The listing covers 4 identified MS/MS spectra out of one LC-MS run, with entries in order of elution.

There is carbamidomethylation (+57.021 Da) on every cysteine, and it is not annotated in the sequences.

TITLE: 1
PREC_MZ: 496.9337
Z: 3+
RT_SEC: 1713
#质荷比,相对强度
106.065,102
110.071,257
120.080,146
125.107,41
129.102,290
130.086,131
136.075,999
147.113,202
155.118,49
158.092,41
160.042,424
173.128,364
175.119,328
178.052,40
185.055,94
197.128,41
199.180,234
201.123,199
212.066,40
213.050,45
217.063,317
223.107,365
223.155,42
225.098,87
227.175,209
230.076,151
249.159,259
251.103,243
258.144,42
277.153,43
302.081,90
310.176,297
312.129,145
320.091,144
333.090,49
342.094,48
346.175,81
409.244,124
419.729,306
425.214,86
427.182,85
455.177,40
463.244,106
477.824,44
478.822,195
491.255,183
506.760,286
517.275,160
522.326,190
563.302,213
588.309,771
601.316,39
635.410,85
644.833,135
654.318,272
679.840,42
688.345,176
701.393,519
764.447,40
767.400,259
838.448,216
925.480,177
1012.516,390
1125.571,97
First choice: LSYLSSHIANVER
Confidence in the match: almost certain
Other contenders: none close
Chemical formula: C65H105N19O21; Measured neutral mass: 1487.779 Da
Explained peaks: imm(H) at 110.07, imm(Y) at 136.08, y1-NH3 at 158.09, a2 at 173.13, y1 at 175.12, b2 at 201.12, int. SY-CO at 223.11, int. SH at 225.10, int. YL-CO at 249.16, int. SY at 251.10, int. YL at 277.15, int. SSH at 312.13, b3-H2O at 346.18, y7++ at 419.73, int. LSSH at 425.21, y8++ at 463.24, p-NH3+++ at 491.26, y9++ at 506.76, y4 at 517.28, y10++ at 563.30, y5 at 588.31, y11++ at 644.83, y12-NH3++ at 679.84, y12++ at 688.35, y6 at 701.39, y7 at 838.45, y8 at 925.48, y9 at 1012.52

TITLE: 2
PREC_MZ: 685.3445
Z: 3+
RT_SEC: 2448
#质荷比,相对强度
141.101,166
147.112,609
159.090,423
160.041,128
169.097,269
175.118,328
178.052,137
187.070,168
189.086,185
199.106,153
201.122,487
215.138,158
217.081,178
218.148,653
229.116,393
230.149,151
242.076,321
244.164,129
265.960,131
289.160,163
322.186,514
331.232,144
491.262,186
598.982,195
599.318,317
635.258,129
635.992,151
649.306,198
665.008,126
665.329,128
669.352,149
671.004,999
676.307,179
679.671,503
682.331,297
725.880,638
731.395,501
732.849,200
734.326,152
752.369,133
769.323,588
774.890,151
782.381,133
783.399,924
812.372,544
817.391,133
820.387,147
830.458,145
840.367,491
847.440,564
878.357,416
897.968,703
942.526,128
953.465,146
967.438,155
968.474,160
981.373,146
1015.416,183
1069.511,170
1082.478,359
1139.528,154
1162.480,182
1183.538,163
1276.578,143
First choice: [Carbamyl]-SETKDLLFRDDTVCLAK
Confidence in the match: highly likely
Other contenders: none close
Chemical formula: C87H144N24O31S; Measured neutral mass: 2053.012 Da
Explained peaks: y1 at 147.11, y2-NH3 at 201.12, y2 at 218.15, b2-H2O at 242.08, y3 at 331.23, y4 at 491.26, y15+++ at 598.98, y15+++ isotope at 599.32, y11++ at 669.35, p-NH3+++ at 679.67, b11++ at 682.33, y12++ at 725.88, b12++ at 732.85, y13-NH3++ at 774.89, b13++ at 782.38, y13++ at 783.40, y14++ at 847.44, y15++ at 897.97

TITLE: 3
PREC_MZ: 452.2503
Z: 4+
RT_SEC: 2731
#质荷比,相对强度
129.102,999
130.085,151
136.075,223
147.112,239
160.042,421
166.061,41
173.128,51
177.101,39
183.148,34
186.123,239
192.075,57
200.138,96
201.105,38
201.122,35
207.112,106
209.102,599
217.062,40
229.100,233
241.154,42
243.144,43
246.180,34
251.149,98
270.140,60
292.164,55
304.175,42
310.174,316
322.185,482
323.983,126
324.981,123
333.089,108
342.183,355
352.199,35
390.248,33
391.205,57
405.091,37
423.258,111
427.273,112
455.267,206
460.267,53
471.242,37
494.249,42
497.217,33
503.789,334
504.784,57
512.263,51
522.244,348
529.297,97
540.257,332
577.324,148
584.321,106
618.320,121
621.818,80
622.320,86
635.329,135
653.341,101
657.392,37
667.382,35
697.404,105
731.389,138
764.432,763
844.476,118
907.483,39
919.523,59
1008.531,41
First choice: AHLMSLFGGKPMIIYK
Confidence in the match: almost certain
Other contenders: none close
Chemical formula: C85H136N20O19S2; Measured neutral mass: 1804.972 Da
Explained peaks: y1-H2O at 129.10, y1-NH3 at 130.09, imm(Y) at 136.08, y1 at 147.11, int. SL-CO at 173.13, int. GK at 186.12, int. PM-CO at 201.11, int. SL at 201.12, b2 at 209.10, int. PM at 229.10, int. GGK at 243.14, int. HL at 251.15, y2-H2O at 292.16, b3-H2O at 304.18, y2 at 310.17, b3 at 322.19, int. PMI at 342.18, y3 at 423.26, int. PMII at 455.27, y9++ at 503.79, a5 at 512.26, b5-H2O at 522.24, b5 at 540.26, y10++ at 577.32, b6-H2O at 635.33, b6 at 653.34, y5 at 667.38, y6 at 764.43

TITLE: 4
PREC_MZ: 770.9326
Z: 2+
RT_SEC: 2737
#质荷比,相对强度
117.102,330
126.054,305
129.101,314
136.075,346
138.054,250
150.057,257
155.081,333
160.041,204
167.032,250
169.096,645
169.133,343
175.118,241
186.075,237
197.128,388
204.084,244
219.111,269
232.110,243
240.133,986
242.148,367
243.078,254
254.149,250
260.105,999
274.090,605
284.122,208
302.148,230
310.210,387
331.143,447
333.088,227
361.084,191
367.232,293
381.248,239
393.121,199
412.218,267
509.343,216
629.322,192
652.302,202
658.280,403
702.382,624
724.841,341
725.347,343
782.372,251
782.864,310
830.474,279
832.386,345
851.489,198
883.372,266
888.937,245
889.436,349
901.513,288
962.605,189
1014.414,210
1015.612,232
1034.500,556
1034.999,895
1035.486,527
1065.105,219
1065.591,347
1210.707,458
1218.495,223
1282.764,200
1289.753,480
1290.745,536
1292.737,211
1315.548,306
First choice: VCAPVLAKPGVISVM
Confidence in the match: almost certain
Other contenders: none close
Chemical formula: C69H121N17O18S2; Measured neutral mass: 1539.851 Da
Explained peaks: y1 at 150.06, a2 at 232.11, b2 at 260.11, b3 at 331.14, y7 at 702.38, y8 at 830.47, y9 at 901.51, y12 at 1210.71, b13 at 1292.74

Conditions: Taxon: Homo sapiens. Feasibility study of urine proteomics in extremely low gestational age newborns at risk for bronchopulmonary dysplasia, using urine collected within 72 hours of birth. About half of the infants later developed bronchopulmonary dysplasia and half served as controls. Recorded for this sample: material: urine; time: within 72 hours of birth; extract: MStern Blotting tryptic digest. Enzymatic digestion was performed using trypsin. Instrument: Q Exactive (fragmentation by HCD).